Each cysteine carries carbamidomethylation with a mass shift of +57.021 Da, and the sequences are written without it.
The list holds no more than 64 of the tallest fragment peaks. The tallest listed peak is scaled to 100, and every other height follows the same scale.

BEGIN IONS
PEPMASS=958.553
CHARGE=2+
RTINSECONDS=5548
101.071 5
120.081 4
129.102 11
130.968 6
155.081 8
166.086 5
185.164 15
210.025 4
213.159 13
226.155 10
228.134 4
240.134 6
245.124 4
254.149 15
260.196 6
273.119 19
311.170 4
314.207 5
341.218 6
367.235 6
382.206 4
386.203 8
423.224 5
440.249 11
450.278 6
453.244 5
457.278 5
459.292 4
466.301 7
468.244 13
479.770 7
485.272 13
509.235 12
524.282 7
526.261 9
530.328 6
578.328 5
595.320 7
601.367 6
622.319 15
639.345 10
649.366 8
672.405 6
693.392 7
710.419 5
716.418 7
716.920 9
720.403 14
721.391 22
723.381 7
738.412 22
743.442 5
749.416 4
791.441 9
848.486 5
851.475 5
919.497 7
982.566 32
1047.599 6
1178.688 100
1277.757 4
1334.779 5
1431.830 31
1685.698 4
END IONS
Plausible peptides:
1. LVTGNPGVPVPAAAAAAAQKL (confident, 99%)
Theoretical neutral mass: 1915.0891 Da
Cleavages seen: 13 of 20
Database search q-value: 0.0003
Species: Homo sapiens
Assignments: 1178.688 (y_13); 982.566 (y_11); 1431.830 (y_16); 721.391 (b_8-17); 738.412 (b_8); 273.119 (int(TGN)); 254.149 (int(PGV)); 185.164 (a_2); 622.319 (b_7-17); 720.403 (b_8-18); 213.159 (b_2); 485.272 (b_5); 468.244 (b_5-17); 639.345 (b_7); 716.920 (y_16(2+) M+1); 155.081 (int(PG)); 716.418 (y_16(2+)); 601.367 (y_6); 260.196 (y_2); 530.328 (y_5); 672.405 (y_7); 240.134 (int(PAA)); 453.244 (int(PAAAAA)); 743.442 (y_8); 710.419 (a_8); 1334.779 (y_15); 101.071 (immonium Q); 314.207 (b_3); 457.278 (a_5); 382.206 (int(PAAAA)); 459.292 (y_4); 311.170 (int(PAAA)); 1277.757 (y_14)

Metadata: Organism(s): Homo sapiens. Sample conditions: material: prefrontal cortex, sarkosyl-insoluble filament extract; clinical group: FTLD-TDP type C; extract: sarkosyl-insoluble, chymotrypsin digest; fraction: 2. Proteins were subjected to digestion with chymotrypsin. The instrument in this experiment was Q Exactive Plus; ions were fragmented by HCD.